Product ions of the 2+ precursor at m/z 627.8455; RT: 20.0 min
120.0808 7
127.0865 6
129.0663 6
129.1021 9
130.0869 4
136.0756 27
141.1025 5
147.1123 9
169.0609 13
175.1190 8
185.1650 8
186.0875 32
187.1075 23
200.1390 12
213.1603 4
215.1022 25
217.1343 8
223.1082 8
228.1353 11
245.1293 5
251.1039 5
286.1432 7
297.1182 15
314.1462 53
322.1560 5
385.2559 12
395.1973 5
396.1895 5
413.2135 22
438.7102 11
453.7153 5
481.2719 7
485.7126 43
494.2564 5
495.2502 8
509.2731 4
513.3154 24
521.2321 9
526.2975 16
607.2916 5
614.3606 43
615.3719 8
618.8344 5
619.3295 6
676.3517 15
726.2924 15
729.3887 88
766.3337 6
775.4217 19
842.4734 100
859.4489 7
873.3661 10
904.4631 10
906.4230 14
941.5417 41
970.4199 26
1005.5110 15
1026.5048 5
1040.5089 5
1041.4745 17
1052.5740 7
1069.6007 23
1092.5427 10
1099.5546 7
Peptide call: GQQVLDTGAPIR, firm, 99%
Calculated monoisotopic mass: 1253.6728 Da | Intensity explained: 56% | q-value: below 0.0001 | Neutral mass: 1253.676 Da | Order not shown by the fragments: G1-Q2, G8-A9, P10-I11
Fragment ions:
120.0808 7 unknown
127.0865 6 unknown
129.0663 6 int GA
129.1021 9 unknown
130.0869 4 unknown
136.0756 27 unknown
141.1025 5 unknown
147.1123 9 unknown
169.0609 13 b2-NH3
175.1190 8 y1
185.1650 8 int VL-CO
186.0875 32 b2
187.1075 23 unknown
200.1390 12 int QV-CO
213.1603 4 int VL
215.1022 25 unknown
217.1343 8 unknown
223.1082 8 unknown
228.1353 11 int QV
245.1293 5 unknown
251.1039 5 unknown
286.1432 7 unknown
297.1182 15 b3-NH3
314.1462 53 b3
322.1560 5 unknown
385.2559 12 y3
395.1973 5 unknown
396.1895 5 b4-NH3
413.2135 22 b4
438.7102 11 unknown
453.7153 5 unknown
481.2719 7 unknown
485.7126 43 unknown
494.2564 5 unknown
495.2502 8 unknown
509.2731 4 b5-NH3
513.3154 24 y5
521.2321 9 unknown
526.2975 16 b5
607.2916 5 unknown
614.3606 43 y6
615.3719 8 unknown
618.8344 5 parent-H2O++
619.3295 6 parent-NH3++
676.3517 15 unknown
726.2924 15 unknown
729.3887 88 y7
766.3337 6 unknown
775.4217 19 unknown
842.4734 100 y8
859.4489 7 unknown
873.3661 10 unknown
904.4631 10 unknown
906.4230 14 unknown
941.5417 41 y9
970.4199 26 unknown
1005.5110 15 unknown
1026.5048 5 unknown
1040.5089 5 unknown
1041.4745 17 unknown
1052.5740 7 y10-NH3
1069.6007 23 y10
1092.5427 10 unknown
1099.5546 7 unknown
Another precursor seems to contribute: YSTEVSVDEVK (2+), giving y1 147.11, b2 251.10, y6 676.35, y7 775.42, y8 904.46, y9 1005.51, y10 1092.54

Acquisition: The sample derives from Scophthalmus maximus. Sample conditions: material: liver lipid droplets; time: 48 hours post-injection; treatment: PBS injection (control). For digestion, trypsin was used. Instrument: Q Exactive HF, HCD.